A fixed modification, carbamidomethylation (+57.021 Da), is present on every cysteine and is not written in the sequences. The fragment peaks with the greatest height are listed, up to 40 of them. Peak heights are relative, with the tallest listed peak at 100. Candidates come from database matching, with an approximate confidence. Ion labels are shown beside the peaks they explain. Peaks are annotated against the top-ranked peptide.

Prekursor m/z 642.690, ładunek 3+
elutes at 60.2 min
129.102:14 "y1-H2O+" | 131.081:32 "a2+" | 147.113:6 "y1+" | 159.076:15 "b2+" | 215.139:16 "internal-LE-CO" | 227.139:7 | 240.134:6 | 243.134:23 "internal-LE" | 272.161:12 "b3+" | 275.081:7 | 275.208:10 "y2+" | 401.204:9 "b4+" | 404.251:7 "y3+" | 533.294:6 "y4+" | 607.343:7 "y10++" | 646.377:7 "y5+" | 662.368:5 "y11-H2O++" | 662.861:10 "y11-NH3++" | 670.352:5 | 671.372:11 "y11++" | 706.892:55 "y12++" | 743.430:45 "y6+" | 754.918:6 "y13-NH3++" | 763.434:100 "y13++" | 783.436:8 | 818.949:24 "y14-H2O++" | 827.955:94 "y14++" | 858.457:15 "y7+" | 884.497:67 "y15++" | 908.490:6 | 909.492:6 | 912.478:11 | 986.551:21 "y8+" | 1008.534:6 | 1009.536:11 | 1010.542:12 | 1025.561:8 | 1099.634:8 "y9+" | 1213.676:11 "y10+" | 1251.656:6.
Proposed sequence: SALELAQNIKDPIEEKK
P(correct): 99%
PTMs: none; Chemical formula: C84H144N22O29; Theoretical neutral mass: 1925.0470 Da; Explained intensity: 86%; Bond coverage: 15 of 16; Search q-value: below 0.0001; Source protein: Protein FLUORESCENT IN BLUE LIGHT, chloroplastic (KIW84_045689, A0A9D5AX20); Organism: Pisum sativum

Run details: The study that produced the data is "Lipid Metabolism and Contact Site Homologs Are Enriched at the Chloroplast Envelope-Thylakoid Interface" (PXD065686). This sample is of Lathyrus oleraceus origin. Sample conditions: material: chloroplast membrane fraction; extract: sucrose gradient membrane fraction, in-gel tryptic digest. Proteolysis: trypsin. The measurements were made on Orbitrap Eclipse.